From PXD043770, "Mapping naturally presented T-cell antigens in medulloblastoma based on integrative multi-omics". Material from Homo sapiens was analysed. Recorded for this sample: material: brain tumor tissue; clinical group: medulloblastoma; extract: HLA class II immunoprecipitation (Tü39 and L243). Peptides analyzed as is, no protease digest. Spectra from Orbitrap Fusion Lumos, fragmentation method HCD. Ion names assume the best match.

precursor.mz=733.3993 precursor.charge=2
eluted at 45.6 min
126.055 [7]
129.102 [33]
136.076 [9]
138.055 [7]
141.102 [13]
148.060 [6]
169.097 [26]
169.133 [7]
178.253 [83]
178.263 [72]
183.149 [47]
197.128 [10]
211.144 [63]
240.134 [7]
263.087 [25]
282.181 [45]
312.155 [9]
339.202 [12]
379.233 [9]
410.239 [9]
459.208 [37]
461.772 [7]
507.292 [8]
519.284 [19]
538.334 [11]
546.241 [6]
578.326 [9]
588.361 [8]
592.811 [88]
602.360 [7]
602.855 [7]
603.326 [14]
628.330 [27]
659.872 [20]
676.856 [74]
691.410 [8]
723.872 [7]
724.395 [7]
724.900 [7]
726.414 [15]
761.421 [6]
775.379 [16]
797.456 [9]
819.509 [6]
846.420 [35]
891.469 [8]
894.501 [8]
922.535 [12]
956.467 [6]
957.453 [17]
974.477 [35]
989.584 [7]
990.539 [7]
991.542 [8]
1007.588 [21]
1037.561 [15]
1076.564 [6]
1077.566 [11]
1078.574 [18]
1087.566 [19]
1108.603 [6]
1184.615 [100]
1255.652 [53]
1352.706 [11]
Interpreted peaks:
y1	148.060
y2	263.087
y4	459.208
y5	546.241
y7	775.379
y8	846.420
y9	974.477
y10	1087.566
y11	1184.615
y11²⁺	592.811
y12	1255.652
y12²⁺	628.330
y13	1352.706
y13²⁺	676.856
b2	211.144
b3	282.181
b4	379.233
b7	691.410
b8	819.509
b10	1007.588
b12²⁺	602.360
b13²⁺	659.872
y9-H2O	956.467
y9-NH3	957.453
b10-H2O	989.584
a2	183.149
prec-H2O²⁺	724.395
int. PA-CO	141.102
int. PA	169.097
int. PV-CO	169.133
int. PV	197.128
int. PVD	312.155
int. PIQ	339.202
int. APIQ	410.239
int. PAPIQ	507.292
int. PIQAK	538.334
int. PAPIQA	578.326
prec-H2O²⁺ isotope	724.900
Peptide matches:
1. IPAPIQAKTSPVDE, 0.99
Modified residues: none
Elemental formula: C65H108N16O22
Bonds covered: 12 of 13
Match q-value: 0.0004
From protein: Angiotensinogen (AGT, P01019)